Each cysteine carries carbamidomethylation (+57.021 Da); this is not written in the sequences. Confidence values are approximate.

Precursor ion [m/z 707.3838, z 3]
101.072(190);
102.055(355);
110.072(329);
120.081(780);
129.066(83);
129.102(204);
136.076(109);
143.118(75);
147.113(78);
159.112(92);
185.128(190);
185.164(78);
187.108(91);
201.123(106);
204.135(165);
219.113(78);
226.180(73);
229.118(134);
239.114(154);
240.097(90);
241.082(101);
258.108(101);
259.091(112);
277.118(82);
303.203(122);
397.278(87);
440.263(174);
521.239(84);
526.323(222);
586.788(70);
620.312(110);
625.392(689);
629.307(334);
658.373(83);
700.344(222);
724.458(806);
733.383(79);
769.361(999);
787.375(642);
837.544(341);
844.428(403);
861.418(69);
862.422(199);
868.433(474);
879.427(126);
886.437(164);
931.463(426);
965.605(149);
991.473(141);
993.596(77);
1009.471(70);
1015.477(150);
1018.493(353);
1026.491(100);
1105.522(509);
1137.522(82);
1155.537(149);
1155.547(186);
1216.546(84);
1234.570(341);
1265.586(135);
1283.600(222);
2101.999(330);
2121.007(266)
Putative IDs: {"QGGVHELSAFEQLVVELVR(+10)": "99%"}
Modified residues: a heavy SILAC label on R19; Elemental formula: C88[13C]6H152N22[15N]4O29; Explained intensity: 38%; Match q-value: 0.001; Protein match: Bromodomain adjacent to zinc finger domain protein 1A (BAZ1A, A0A8V0XR86); Species: Gallus gallus; Order not shown by the fragments: Q1-A9, L17-V18
What each peak is: 724.458 is y6, 120.081 is imm(F), 625.392 is y5, 102.055 is imm(E), 837.544 is y7, 110.072 is imm(H), 526.323 is y4, 1283.600 is b12, 862.422 is b16++, 185.128 is y1, 101.072 is a1, 1155.547 is b11, 965.605 is y8, 1265.586 is b12-H2O, 879.427 is b9, 1026.491 is b10, 397.278 is y3, 1137.522 is b11-H2O, 1009.471 is b10-NH3, 861.418 is b9-H2O

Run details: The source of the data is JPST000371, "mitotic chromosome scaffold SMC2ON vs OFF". The sample was obtained from Gallus gallus. The study compares the protein composition of mitotic chromosome scaffolds from chicken cells with the condensin subunit SMC2 switched on or off. It uses SILAC labelling so that both conditions are mixed and quantified within the same runs. Experimental condition: material: mitotic chromosome scaffold; silac mix: SMC2 on versus SMC2 off. Digested with trypsin. Run on LTQ Orbitrap Velos.